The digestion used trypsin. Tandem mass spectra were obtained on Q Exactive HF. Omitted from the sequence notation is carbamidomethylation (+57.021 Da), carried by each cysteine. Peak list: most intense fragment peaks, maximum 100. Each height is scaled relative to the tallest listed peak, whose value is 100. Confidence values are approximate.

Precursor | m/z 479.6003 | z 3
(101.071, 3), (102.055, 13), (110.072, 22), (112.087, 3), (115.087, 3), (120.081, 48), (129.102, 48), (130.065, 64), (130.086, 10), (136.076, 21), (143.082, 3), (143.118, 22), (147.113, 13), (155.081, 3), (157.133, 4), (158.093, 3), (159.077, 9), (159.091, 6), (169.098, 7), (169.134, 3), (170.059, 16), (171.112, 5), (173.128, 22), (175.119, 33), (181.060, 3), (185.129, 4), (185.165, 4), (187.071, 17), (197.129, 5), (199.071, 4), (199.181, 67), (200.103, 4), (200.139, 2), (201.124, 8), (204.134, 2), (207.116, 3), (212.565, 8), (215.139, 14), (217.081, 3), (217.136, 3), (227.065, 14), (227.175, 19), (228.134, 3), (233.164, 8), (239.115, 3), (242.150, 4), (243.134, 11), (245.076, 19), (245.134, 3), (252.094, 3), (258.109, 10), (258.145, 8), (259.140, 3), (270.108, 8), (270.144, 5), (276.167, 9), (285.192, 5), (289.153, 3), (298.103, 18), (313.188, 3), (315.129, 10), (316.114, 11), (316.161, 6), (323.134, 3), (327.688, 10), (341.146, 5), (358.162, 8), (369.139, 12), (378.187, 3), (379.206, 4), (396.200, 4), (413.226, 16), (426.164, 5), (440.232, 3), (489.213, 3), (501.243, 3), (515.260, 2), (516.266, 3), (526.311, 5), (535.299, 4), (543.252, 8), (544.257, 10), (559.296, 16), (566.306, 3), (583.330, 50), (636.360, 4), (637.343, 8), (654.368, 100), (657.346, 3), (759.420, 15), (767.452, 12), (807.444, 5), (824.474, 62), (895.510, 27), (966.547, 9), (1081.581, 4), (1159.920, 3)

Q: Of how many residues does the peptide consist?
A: It has 14 residues.

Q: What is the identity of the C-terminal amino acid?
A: Arginine (R).

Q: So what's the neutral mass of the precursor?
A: Multiplying (m/z − 1.00728) by 3 gives a neutral mass of 1435.779 Da.

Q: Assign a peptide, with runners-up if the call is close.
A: ILEDAAGIAGLHTR (confidence 0.99)

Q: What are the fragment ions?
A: 175.119 = y1 +R, 276.167 = y2 +T, 413.226 = y3 +H, 207.116 = y3 2+, 526.311 = y4 +L, 583.330 = y5 +G, 654.368 = y6 +A, 327.688 = y6 2+, 767.452 = y7 +I, 824.474 = y8 +G, 895.510 = y9 +A, 966.547 = y10 +A, 1081.581 = y11 +D, 227.175 = b2 +IL, 158.093 = y1-NH3, 259.140 = y2-NH3, 396.200 = y3-NH3, 566.306 = y5-NH3, 636.360 = y6-H2O, 637.343 = y6-NH3, 807.444 = y8-NH3, 199.181 = a2, 115.087 = AA-CO internal, 143.082 = AA internal, 143.118 = GI-CO internal, 157.133 = IA-CO internal, 159.077 = DA-CO internal, 171.112 = GI internal, 185.129 = IA internal, 187.071 = DA internal, 200.103 = AAG internal, 215.139 = LE-CO internal, 217.081 = ED-CO internal, 227.065 = ED-H2O internal, 239.115 = HT internal, 242.150 = AGI internal, 243.134 = LE internal, 245.076 = ED internal, 258.109 = DAA internal, 298.103 = EDA-H2O internal, 313.188 = AAGI internal, 315.129 = DAAG internal, 316.114 = EDA internal, 358.162 = LED internal, 379.206 = AGLH internal, 102.055 = immonium E, 110.072 = immonium H, 112.087 = immonium R-NH3

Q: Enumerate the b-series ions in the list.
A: b2.

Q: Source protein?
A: Chromosome partition protein Smc (smc, A0A1I7NQH2, Hyphomicrobium facile), residues 163 to 176; it is shared, with other genes numbering 1.

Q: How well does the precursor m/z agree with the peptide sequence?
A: The mass error is +0.5 ppm, as the calculated m/z is 479.6001.